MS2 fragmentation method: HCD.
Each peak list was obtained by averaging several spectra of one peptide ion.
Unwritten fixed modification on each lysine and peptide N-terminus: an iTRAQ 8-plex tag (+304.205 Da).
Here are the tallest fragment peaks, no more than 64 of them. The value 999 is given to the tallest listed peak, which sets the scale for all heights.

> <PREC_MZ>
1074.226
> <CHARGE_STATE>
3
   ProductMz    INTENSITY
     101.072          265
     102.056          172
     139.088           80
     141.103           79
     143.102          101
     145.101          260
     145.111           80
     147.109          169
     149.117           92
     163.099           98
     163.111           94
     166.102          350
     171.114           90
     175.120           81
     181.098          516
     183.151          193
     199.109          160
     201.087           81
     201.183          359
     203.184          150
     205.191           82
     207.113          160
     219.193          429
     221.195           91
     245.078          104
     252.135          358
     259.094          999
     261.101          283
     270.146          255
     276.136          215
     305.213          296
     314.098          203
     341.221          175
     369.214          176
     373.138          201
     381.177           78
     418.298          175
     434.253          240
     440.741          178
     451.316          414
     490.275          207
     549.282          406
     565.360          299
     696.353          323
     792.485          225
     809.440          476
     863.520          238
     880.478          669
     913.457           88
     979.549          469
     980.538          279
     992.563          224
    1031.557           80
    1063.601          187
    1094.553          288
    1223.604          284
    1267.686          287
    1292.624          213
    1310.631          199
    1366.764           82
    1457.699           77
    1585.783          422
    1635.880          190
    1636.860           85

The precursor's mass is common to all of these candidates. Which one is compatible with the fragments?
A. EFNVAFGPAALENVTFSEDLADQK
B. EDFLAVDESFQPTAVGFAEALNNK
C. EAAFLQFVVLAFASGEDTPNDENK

(B)
The b and y ions that match come to 3 for A, 20 for B and 4 for C.

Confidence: very high, 99%
Ion assignments:
101.07  Imm-Q
102.06  Imm-E
171.11  int AV
181.10  int PT-H2O
199.11  int PT
201.09  int AE
245.08  int DE
252.14  int PTA-H2O
270.15  int PTA
276.14  int FQ
305.21  intact tag
369.21  int PTAV
434.25  b1
451.32  y1
549.28  b2
565.36  y2
696.35  b3
792.49  y4
809.44  b4
863.52  y5
880.48  b5
979.55  b6
980.54  b6 13C
992.56  y6
1063.60  y7
1094.55  b7
1223.60  b8
1267.69  y9
1292.62  b9-H2O
1310.63  b9
1366.76  y10
1457.70  b10
1585.78  b11
1635.88  y13
1636.86  y13 13C